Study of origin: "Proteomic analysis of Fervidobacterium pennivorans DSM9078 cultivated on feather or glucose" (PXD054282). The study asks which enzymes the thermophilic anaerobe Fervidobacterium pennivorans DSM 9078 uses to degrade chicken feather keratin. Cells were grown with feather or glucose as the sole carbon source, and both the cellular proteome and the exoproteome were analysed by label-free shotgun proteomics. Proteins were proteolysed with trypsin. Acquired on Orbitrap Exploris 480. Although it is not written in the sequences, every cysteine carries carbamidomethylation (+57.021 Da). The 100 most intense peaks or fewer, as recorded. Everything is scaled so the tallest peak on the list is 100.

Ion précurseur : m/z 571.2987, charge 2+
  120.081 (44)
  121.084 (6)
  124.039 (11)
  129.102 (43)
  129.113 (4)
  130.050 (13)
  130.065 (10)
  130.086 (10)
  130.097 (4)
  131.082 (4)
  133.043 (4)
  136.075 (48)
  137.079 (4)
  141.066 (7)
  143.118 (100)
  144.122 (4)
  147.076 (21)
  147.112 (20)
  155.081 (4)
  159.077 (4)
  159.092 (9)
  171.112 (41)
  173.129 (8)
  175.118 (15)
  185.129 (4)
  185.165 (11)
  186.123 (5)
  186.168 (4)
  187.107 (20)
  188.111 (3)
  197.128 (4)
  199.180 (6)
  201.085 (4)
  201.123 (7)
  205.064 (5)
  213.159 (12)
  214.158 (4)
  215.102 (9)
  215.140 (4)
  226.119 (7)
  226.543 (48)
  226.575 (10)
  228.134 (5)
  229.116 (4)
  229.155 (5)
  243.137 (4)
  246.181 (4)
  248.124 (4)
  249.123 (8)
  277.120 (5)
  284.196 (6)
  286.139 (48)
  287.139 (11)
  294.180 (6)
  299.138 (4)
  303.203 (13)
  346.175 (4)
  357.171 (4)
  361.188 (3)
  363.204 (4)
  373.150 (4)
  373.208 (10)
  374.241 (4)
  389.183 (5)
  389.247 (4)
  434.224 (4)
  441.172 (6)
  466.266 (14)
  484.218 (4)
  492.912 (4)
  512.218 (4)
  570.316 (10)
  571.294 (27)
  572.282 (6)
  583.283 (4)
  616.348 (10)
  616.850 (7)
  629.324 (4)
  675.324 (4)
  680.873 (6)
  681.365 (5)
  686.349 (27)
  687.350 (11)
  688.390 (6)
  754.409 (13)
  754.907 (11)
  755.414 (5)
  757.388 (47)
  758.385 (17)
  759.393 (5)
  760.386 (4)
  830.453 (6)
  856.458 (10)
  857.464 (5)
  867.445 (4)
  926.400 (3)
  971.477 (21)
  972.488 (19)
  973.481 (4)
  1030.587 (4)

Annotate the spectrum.
147.112 (y1 +K) | 246.181 (y2 +V) | 303.203 (y3 +G) | 466.266 (y4 +Y) | 629.324 (y5 +Y) | 686.349 (y6 +G) | 757.388 (y7 +A) | 856.458 (y8 +V) | 971.477 (y9 +D) | 171.112 (b2 +GI) | 286.139 (b3 +D) | 129.102 (y1-H2O) | 130.086 (y1-NH3) | 229.155 (y2-NH3) | 143.118 (a2) | 571.294 (precursor++) | 187.107 (int(DV-CO)) | 201.123 (int(ID-CO)) | 215.102 (int(DV)) | 228.134 (int(VAG)) | 229.116 (int(ID)) | 136.075 (Imm-Y) | 137.079 (Imm-Y iso1) | 144.122 (a2 iso1) | 188.111 (int(DV-CO) iso1) | 687.350 (y6 iso1) | 758.385 (y7 iso1) | 759.393 (y7 iso2) | 857.464 (y8 iso1) | 972.488 (y9 iso1)

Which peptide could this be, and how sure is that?
- GIDVAGYYGVK (prob. 0.99)

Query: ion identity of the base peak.
m/z 143.118: a2, the first 2 residues (GI), charge 1+, minus CO.

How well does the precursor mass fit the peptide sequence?
Theoretical m/z 571.2980; mass error +1.2 ppm.

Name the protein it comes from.
ABC-type transport system, periplasmic component/surface lipoprotein (Ferpe_0004, H9U9H4), residues 279 to 289.